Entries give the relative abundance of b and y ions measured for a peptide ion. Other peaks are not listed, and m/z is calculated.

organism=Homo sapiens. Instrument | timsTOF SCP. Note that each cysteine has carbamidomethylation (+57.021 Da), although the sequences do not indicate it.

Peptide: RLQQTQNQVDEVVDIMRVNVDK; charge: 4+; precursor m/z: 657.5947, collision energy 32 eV
262.140 <40> (y2)
314.182 <71> (b5^2)
398.251 <43> (b3)
435.233 <70> (b7^2)
499.262 <58> (b8^2)
526.310 <42> (b4)
548.797 <44> (b9^2)
594.824 <29> (y10^2)
627.357 <25> (b5)
644.358 <100> (y11^2)
708.879 <58> (y12^2)
755.416 <62> (b6)
766.393 <47> (y13^2)
815.927 <47> (y14^2)
869.459 <27> (b7)
974.545 <9> (y8)
997.517 <50> (b8)
1089.572 <49> (y9)

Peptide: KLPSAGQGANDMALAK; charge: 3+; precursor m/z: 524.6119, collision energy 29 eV
267.159 <41> (y5^2)
370.208 <80> (b8^2)
402.271 <58> (y4)
426.271 <78> (b4)
497.308 <66> (b5)
520.262 <100> (b11^2)
554.330 <54> (b6)
648.339 <65> (y6)
665.825 <87> (y14^2)
682.388 <59> (b7)
722.367 <54> (y15^2)
739.410 <50> (b8)
762.381 <89> (y7)
890.440 <96> (y9)

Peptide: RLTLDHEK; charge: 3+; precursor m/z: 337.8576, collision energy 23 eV
270.192 <63> (b2)
368.709 <96> (b6^2)
371.240 <50> (b3)
413.214 <100> (y3)
484.324 <16> (b4)
528.241 <76> (y4)
599.351 <53> (b5)
641.325 <38> (y5)

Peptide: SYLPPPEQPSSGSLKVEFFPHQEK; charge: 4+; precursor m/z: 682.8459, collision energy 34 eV
251.103 <35> (b2)
364.187 <100> (b3)
541.273 <48> (y4)
558.292 <44> (b5)
638.326 <65> (y5)
644.838 <52> (y10^2)
784.388 <22> (b7)
785.394 <32> (y6)
908.965 <36> (y16^2)
932.462 <36> (y7)
1061.505 <27> (y8)
1288.668 <6> (y10)

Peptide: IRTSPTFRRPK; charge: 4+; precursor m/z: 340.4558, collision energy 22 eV
244.166 <70> (y2)
270.192 <96> (b2)
352.222 <65> (y5^2)
402.746 <100> (y6^2)
451.272 <85> (y7^2)
458.272 <78> (b4)
558.325 <35> (b9^2)
804.484 <46> (y6)

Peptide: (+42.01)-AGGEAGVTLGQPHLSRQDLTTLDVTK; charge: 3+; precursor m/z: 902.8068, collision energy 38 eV
347.229 <30> (y3)
357.140 <60> (b4)
428.178 <64> (b5)
485.199 <69> (b6)
575.340 <52> (y5)
584.267 <78> (b7)
645.357 <57> (y11^2)
685.315 <64> (b8)
688.873 <73> (y12^2)
798.399 <38> (b9)
862.471 <66> (y15^2)
890.519 <59> (y8)
955.010 <58> (y17^2)
1011.553 <41> (y18^2)
1062.076 <53> (y19^2)
1111.611 <50> (y20^2)
1140.121 <100> (y21^2)
1175.640 <63> (y22^2)

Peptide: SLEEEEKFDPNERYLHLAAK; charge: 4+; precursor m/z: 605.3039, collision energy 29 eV
218.150 <34> (y2)
289.187 <21> (y3)
330.166 <39> (b3)
402.271 <33> (y4)
459.209 <25> (b4)
539.330 <26> (y5)
656.362 <100> (y11^2)
713.875 <39> (y12^2)
787.410 <25> (y13^2)
845.389 <14> (b7)
980.500 <30> (y16^2)
992.457 <36> (b8)
1107.484 <32> (b9)

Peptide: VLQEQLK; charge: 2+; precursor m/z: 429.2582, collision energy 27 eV
260.197 <35> (y2)
388.255 <32> (y3)
470.261 <33> (b4)
517.298 <61> (y4)
645.357 <100> (y5)
758.441 <65> (y6)

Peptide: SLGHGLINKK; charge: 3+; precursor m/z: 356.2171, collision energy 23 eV
389.251 <79> (y3)
395.204 <38> (b4)
405.253 <100> (y7^2)
433.764 <47> (y8^2)
452.225 <90> (b5)
460.769 <41> (b9^2)
490.306 <88> (y9^2)
502.335 <62> (y4)
672.440 <83> (y6)
678.393 <30> (b7)

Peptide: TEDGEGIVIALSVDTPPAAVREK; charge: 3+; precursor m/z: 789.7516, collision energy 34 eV
346.124 <46> (b3)
432.257 <57> (y3)
434.256 <100> (y8^2)
531.325 <77> (y4)
532.189 <36> (b5)
702.294 <59> (b7)
727.404 <63> (y14^2)
783.946 <49> (y15^2)
801.362 <66> (b8)
918.533 <54> (y18^2)
983.054 <31> (y19^2)
985.484 <49> (b10)
1069.079 <59> (y21^2)